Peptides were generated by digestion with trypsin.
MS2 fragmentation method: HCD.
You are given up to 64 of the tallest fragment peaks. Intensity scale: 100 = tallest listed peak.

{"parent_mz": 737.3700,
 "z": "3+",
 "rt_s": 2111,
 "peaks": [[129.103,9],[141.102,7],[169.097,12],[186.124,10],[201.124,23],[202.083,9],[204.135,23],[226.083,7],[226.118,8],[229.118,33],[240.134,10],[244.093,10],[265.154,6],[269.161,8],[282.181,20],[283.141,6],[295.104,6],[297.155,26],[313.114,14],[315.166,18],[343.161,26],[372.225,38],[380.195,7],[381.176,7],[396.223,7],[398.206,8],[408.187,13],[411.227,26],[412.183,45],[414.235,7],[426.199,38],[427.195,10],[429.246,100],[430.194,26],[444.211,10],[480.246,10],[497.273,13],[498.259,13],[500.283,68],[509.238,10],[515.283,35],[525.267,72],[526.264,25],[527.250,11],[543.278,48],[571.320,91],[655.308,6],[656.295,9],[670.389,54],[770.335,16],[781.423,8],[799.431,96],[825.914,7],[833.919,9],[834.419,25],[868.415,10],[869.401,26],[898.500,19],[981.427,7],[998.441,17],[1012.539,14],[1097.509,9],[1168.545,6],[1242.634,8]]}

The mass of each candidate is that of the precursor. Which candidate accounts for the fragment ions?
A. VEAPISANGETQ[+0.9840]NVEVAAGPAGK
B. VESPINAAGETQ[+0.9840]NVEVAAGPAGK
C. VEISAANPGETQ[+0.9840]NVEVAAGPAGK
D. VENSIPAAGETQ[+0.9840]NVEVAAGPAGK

Chosen: D (VENSIPAAGETQ[+0.9840]NVEVAAGPAGK).

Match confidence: 0.95
Matched peaks: 129.10 y1-H2O, 141.10 int(PA-CO), 169.10 int(PA), 186.12 y2-H2O, 201.12 a2, 202.08 int(NS), 204.14 y2, 226.08 int(EN-H2O), 226.12 int(AGP), 229.12 b2, 240.13 int(PAA), 244.09 int(EN), 282.18 int(IPA), 283.14 int(GPAG), 297.16 int(PAAG), 315.17 a3, 343.16 b3, 372.23 y4, 412.18 b4-H2O, 426.20 int(PAAGE), 429.25 y5, 430.19 b4, 444.21 int(ENSI), 498.26 y11-NH3++, 500.28 y6, 515.28 a5, 525.27 b5-H2O, 527.25 int(PAAGET), 543.28 b5, 571.32 y7, 670.39 y8, 781.42 y9-H2O, 799.43 y9, 834.42 y18++, 898.50 y10, 1012.54 y11, 1242.63 y13